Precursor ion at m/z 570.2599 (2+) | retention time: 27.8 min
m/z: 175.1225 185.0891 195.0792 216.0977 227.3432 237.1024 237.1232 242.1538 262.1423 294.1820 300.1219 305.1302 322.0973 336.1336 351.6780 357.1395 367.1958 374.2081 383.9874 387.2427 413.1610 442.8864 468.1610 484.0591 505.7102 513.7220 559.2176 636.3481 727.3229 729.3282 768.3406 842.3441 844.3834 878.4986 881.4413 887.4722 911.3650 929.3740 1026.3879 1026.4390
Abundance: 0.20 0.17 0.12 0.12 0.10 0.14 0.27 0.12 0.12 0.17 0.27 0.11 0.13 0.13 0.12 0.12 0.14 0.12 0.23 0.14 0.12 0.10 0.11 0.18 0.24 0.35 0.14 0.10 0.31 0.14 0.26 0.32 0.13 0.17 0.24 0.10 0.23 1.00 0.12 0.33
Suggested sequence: IPSDGNYSMR
How sure: 0.85
Modifications: none; Molecular formula: C47H74N14O17S; Calculated monoisotopic mass: 1138.5077 Da; Explained intensity: 44%; Precursor neutral mass: 1138.505 Da; Termini: one end was not made by the enzyme; Order not fixed by the main ion series: G5-M9
What each peak is: 175.12 = y1 | 727.32 = y6 | 842.34 = y7 | 929.37 = y8 | 1026.44 = y9 | 513.72 = y9(2+) | 413.16 = y7-NH3(2+) | 911.37 = y8-H2O | 729.33 = b7-H2O | 300.12 = int. PSD | 357.14 = int. PSDG

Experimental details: The sample derives from Rattus norvegicus. Conditions of this sample: strain: Sprague-Dawley; material: liver tissue. The protein sample was treated with trypsin for digestion. For these measurements the instrument was impact II.